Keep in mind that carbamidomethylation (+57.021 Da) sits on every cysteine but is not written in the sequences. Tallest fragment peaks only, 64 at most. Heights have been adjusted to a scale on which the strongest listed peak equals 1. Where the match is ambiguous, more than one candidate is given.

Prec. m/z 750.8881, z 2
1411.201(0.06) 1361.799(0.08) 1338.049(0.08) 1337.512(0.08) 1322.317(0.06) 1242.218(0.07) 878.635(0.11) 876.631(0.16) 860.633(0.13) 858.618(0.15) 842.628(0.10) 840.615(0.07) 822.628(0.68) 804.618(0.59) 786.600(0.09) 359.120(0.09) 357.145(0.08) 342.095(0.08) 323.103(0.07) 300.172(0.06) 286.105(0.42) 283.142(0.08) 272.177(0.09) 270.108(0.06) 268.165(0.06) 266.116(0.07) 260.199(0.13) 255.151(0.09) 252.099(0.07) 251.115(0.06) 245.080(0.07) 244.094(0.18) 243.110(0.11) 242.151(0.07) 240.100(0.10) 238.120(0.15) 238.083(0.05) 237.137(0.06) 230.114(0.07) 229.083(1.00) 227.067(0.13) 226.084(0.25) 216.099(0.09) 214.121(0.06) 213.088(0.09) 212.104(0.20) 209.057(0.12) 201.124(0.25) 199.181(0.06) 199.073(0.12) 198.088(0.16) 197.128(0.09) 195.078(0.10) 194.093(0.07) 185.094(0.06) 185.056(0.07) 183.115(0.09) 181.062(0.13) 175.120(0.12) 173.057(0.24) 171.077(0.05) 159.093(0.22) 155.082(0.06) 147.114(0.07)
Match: [Acetyl]-ADGANEDLQTAILK
Confidence in the match: 90%
Molecular formula: C63H105N17O25
Calculated mass: 1499.7468 Da
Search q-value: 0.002
Protein's organism: Mytilus galloprovincialis
Peak identities: b2 229.08, b3 286.11, y2 260.20, b4 357.15, y1 147.11

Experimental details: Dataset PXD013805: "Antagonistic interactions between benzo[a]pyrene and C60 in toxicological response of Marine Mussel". The sample was taken from Mytilus galloprovincialis. The proteins underwent trypsin digestion. Acquired on LTQ Orbitrap Velos.